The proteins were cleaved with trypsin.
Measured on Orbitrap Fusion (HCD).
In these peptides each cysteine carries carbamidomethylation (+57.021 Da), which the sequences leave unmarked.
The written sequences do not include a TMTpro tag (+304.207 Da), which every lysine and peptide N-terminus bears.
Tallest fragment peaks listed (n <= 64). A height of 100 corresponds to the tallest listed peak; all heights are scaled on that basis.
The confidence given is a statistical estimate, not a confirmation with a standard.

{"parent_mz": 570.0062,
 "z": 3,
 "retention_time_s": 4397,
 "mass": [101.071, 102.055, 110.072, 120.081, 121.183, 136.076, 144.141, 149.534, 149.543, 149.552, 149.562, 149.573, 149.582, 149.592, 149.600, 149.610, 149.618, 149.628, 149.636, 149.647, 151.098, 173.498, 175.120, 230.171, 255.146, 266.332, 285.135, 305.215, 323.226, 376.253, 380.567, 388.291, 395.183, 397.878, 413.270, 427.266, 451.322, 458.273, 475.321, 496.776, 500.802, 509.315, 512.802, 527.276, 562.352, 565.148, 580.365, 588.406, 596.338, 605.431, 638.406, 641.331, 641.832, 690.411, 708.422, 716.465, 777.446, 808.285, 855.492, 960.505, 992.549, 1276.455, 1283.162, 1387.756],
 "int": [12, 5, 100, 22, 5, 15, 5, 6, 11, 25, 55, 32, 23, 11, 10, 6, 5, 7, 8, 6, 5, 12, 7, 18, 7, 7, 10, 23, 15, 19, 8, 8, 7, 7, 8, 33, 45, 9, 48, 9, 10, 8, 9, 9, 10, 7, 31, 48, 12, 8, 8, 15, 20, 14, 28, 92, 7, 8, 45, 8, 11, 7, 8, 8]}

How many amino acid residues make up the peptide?
Peptide length = 9 residues.

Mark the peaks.
451.322 y1 +K
580.365 y2 +E
708.422 y3 +Q
855.492 y4 +F
992.549 y5 +H
496.776 y5(2+)
376.253 b1 +A
475.321 b2 +V
588.406 b3 +I
716.465 b4 +Q
427.266 b5(2+) +H
500.802 b6(2+) +F
562.352 y2-H2O
690.411 y3-H2O
285.135 internal HF
101.071 imm. Q
102.055 imm. E
110.072 imm. H
120.081 imm. F
305.215 cleaved tag

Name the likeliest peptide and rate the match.
AVIQHFQEK (99%)

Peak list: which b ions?
b1, b2, b3, b4, b5 and b6.

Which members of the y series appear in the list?
y1, y2, y3, y4 and y5.

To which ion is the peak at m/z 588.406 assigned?
Peak m/z 588.406 -> b3: the first 3 residues (AVI), charge 1+.